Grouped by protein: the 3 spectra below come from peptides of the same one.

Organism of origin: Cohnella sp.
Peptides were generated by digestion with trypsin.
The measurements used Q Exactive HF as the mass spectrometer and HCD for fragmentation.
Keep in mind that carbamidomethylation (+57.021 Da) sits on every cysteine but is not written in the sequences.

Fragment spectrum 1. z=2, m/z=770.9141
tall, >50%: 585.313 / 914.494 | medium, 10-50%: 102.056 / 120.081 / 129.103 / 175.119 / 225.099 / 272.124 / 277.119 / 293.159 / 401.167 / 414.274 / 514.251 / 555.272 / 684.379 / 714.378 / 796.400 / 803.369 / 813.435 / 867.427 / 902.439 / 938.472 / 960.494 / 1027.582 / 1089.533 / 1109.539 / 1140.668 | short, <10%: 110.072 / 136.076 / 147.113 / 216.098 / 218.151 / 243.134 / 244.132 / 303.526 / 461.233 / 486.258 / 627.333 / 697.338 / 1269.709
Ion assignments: y9+ = 914.494, y7+ = 714.378, y10+ = 1027.582, b4+ = 401.167, b11-H2O+ = 1109.539, b5+ = 514.251, b3+ = 272.124, y4+ = 414.274, E immonium = 102.056, y11+ = 1140.668, y1-H2O+ = 129.103, b9-H2O+ = 938.472, internal EL = 243.134, y1+ = 147.113, a3+ = 244.132, b6+ = 627.333, a5+ = 486.258, y2+ = 218.151, y12+ = 1269.709
Candidate peptides:
  DGVELLTVEGNPVAK [99%]

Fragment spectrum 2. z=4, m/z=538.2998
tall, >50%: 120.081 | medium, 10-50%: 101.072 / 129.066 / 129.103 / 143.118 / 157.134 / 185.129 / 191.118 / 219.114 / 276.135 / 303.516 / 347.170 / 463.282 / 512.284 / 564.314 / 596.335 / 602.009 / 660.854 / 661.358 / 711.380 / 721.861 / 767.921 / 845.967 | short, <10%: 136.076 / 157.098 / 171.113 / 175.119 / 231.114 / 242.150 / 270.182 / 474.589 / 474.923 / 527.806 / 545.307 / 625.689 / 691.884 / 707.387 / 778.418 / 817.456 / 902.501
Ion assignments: F immonium = 120.081, y13++ = 767.921, y12++ = 711.380, y15+++ = 564.314, y15++ = 845.967, y16+++ = 602.009, b3+ = 276.135, internal AL-CO = 157.134, y10++ = 596.335, internal AF = 219.114, internal AF-CO = 191.118, internal GV-CO = 129.103, a2+ = 101.072, y13+++ = 512.284, internal AL = 185.129, y8++ = 463.282, y11++ isotope = 661.358, internal LG-CO = 143.118, y11++ = 660.854, b2+ = 129.066, b4+ = 347.170, y1+ = 175.119, internal ALG = 242.150, internal LG = 171.113, internal LGV = 270.182, y17+++ = 625.689, y9++ = 527.806, y14++ = 817.456, y14+++ = 545.307, y12+++ isotope = 474.923, internal GV = 157.098, y12+++ = 474.589
Candidate peptides:
  GAFALGVLTEHEPDRLVAVR [99%]

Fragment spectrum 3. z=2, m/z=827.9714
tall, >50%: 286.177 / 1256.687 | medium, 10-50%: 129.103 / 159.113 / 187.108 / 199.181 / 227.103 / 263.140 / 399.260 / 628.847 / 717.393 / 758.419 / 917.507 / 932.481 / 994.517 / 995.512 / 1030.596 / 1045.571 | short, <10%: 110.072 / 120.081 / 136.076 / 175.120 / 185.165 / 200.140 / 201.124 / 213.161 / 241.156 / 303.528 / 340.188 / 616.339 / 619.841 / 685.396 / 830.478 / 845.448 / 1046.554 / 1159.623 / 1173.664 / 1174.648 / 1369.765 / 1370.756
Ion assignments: b3+ = 286.177, y11+ = 1256.687, b2+ = 187.108, y11++ = 628.847, y6+ = 717.393, y8+ = 917.507, internal PE = 227.103, y9+ = 1030.596, a2+ = 159.113, b4+ = 399.260, y7+ = 830.478, y12++ = 685.396, y1+ = 175.120, internal LPE = 340.188, y5+ = 616.339, y10+ = 1159.623, y12+ = 1369.765, internal VL-CO = 185.165, internal VL = 213.161, y11-H2O++ = 619.841, internal LS = 201.124
Candidate peptides:
  SVVLPELSITAEQLR [99%]
Probable co-eluting peptide: IITHPNFNGNTLDNDIMLIKLSSPATLNSR (4+, m/z 828.19): y7+ = 758.419, y8+ = 845.448, y9+ = 932.481, b9+ = 994.517, y10+ = 1045.571, y11+ = 1173.664

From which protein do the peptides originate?
Glutamine--fructose-6-phosphate aminotransferase [isomerizing] (glmS, A0ABT6T9G9, Cohnella hashimotonis).

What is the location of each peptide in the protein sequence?
GAFALGVLTEHEPDRLVAVR (154-173), DGVELLTVEGNPVAK (217-231), SVVLPELSITAEQLR (277-291).

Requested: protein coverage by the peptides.
The peptides cover 50 of the 610 residues, i.e. 8%.